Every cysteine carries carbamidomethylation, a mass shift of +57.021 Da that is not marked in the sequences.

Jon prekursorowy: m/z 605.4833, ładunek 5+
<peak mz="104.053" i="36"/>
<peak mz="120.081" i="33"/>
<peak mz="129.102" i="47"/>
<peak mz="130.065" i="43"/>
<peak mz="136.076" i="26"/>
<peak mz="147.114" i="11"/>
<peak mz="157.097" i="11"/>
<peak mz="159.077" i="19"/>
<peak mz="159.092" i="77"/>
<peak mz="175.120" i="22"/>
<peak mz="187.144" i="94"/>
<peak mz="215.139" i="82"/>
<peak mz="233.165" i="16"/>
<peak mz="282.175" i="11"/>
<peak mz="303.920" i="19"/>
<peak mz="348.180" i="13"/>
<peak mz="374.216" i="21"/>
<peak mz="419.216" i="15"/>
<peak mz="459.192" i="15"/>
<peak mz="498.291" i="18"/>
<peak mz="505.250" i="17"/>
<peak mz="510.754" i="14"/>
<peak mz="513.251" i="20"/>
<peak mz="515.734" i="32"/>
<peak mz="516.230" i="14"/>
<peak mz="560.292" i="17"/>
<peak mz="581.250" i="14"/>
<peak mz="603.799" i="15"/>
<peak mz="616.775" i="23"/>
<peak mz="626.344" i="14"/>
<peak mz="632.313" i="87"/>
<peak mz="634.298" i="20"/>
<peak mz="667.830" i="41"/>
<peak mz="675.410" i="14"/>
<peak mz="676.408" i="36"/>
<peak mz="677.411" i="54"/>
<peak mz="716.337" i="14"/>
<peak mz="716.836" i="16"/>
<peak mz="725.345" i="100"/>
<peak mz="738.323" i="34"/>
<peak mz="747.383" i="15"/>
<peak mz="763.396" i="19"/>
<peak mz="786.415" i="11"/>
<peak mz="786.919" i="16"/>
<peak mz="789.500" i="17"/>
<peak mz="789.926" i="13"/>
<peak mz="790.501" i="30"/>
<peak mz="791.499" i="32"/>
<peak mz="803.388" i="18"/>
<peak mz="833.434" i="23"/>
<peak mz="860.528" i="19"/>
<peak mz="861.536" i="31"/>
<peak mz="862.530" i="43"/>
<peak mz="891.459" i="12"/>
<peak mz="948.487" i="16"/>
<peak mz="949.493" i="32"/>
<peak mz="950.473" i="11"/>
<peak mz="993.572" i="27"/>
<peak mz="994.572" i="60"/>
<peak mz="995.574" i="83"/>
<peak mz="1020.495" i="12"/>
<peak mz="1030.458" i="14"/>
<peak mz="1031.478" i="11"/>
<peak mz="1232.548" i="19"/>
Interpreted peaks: 175.120 (y1), 513.251 (y4), 626.344 (y5), 763.396 (y6), 891.459 (y7), 1020.495 (y8), 510.754 (y8 2+), 560.292 (y9 2+), 603.799 (y10 2+), 632.313 (y11 2+), 667.830 (y12 2+), 725.345 (y13 2+), 803.388 (y15 2+), 459.192 (b7 2+), 1030.458 (b8), 515.734 (b8 2+), 581.250 (b9 2+), 1232.548 (b10), 616.775 (b10 2+), 738.323 (b12 2+), 716.337 (y13-H2O 2+), 716.836 (y13-NH3 2+), 104.053 (immonium M), 159.092 (immonium W)
What it could be:
1) QQREEMDLMAWGVDAGSVEQHINSHR | 99%
Calculated monoisotopic mass: 3022.3774 Da
Precursor mass error: +0.9 ppm
Explained intensity: 38%
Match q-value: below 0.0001

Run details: Species sampled: Mus musculus. Sample conditions: genotype: wild type; health: healthy. The proteins underwent trypsin digestion. Tandem mass spectra were obtained on Q Exactive HF-X by means of HCD fragmentation.